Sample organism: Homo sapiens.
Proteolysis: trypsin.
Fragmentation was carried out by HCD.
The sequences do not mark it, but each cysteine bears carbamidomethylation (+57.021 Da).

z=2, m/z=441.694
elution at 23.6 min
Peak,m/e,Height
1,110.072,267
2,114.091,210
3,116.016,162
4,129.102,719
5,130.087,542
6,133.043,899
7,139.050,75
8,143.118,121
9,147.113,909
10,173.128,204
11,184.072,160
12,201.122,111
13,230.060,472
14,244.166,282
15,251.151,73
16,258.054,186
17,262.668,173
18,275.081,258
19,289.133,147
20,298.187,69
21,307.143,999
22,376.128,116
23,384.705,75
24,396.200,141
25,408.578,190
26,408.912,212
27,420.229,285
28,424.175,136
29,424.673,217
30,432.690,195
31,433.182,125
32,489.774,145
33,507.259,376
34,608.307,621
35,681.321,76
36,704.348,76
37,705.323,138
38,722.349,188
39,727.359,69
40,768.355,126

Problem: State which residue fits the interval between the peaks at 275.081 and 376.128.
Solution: Spacing 101.047 -> threonine (T), residue mass 101.048.

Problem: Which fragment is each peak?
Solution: 147.113 = y1 +K, 307.143 = y2 +C, 420.229 = y3 +L, 507.259 = y4 +S, 608.307 = y5 +T, 722.349 = y6 +N, 275.081 = b2 +CN, 376.128 = b3 +T, 129.102 = y1-H2O, 130.087 = y1-NH3, 289.133 = y2-H2O, 705.323 = y6-NH3, 258.054 = b2-NH3, 133.043 = a1, 432.690 = parent-H2O^2+, 433.182 = parent-NH3^2+, 173.128 = int(SL-CO), 201.122 = int(SL)

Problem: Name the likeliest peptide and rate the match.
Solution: CNTSLCK, firm, 99%

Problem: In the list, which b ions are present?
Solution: b2 and b3.

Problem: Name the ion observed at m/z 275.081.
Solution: The peak at m/z 275.081 is b2: the first 2 residues (CN), charge 1+.

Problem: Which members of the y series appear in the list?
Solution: y1, y2, y3, y4, y5 and y6.

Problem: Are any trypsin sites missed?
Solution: No missed sites.